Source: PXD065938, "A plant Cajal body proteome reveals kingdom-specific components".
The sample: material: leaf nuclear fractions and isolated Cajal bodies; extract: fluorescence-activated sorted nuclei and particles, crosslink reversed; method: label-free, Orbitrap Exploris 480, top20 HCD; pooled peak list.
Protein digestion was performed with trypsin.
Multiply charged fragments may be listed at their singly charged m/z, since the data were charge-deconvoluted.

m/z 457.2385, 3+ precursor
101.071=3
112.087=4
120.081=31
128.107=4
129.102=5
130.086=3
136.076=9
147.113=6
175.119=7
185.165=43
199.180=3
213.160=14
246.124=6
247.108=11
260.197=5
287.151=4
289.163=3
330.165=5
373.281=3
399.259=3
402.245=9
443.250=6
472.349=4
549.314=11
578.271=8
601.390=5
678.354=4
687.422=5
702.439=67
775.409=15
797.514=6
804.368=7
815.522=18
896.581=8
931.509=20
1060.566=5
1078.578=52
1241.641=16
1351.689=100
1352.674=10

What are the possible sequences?
QYFRPEFLNR, probability 99%

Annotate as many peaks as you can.
mz,ion
101.07,a1
112.09,imm. R-NH3
120.08,imm. F
136.08,imm. Y
175.12,y1
289.16,y2
402.25,y3
549.31,y4
578.27,b4-NH3
678.35,y5
775.41,y6
804.37,b6-NH3
931.51,y7
1060.57,y8-H2O
1078.58,y8
1241.64,y9

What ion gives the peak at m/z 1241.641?
For m/z 1241.641, the assignment is y9: the last 9 residues (YFRPEFLNR), charge 1+.